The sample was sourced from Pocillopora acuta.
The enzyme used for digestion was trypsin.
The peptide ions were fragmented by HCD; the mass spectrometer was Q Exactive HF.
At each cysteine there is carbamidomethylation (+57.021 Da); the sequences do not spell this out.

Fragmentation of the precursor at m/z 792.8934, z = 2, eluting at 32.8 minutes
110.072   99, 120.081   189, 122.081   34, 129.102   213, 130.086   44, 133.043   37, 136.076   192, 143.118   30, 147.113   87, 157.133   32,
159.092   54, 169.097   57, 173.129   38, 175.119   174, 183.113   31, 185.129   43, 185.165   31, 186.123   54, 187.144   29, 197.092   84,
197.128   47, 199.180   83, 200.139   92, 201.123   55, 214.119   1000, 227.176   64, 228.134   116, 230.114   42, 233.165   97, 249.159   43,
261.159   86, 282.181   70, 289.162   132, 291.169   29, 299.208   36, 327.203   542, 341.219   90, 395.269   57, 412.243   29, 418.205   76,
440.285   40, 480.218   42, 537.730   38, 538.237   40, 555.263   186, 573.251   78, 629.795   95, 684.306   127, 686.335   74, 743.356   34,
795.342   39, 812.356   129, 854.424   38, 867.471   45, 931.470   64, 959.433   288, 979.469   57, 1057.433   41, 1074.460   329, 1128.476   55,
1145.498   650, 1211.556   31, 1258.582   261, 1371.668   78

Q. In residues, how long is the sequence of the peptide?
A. 13 amino acid residues.

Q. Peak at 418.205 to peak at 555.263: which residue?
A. A difference of 137.058 is observed; it matches histidine (H), residue mass 137.059.

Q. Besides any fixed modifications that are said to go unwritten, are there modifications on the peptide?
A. No.

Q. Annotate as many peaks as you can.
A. 175.119 y1 +R, 289.162 y2 +N, 418.205 y3 +E, 555.263 y4 +H, 684.306 y5 +E, 959.433 y7 +FQ, 480.218 y7^2+, 1074.460 y8 +D, 537.730 y8^2+, 1145.498 y9 +A, 573.251 y9^2+, 1258.582 y10 +L, 629.795 y10^2+, 1371.668 y11 +L, 686.335 y11^2+, 743.356 y12^2+ +N, 214.119 b2 +VN, 327.203 b3 +L, 440.285 b4 +L, 538.237 y4-NH3, 795.342 y6-NH3, 1057.433 y8-NH3, 1128.476 y9-NH3, 197.092 b2-NH3, 186.123 a2, 299.208 a3, 157.133 internal LA-CO, 185.129 internal LA, 199.180 internal LL-CO, 200.139 internal NL-CO, 227.176 internal LL, 228.134 internal NL, 341.219 internal NLL, 110.072 imm(H), 120.081 imm(F)

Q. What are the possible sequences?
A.
  VNLLADFQEHENR: 99%

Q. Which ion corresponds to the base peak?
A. What appears at m/z 214.119 is b2, namely the first 2 residues (VN), charge 1+.

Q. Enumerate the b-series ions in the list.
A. b2, b3 and b4.

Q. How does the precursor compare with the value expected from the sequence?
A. m/z (calc) = 792.8919; error = +1.9 ppm.

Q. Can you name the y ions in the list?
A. y1, y2, y3, y4, y5, y7, y8, y9, y10, y11 and y12.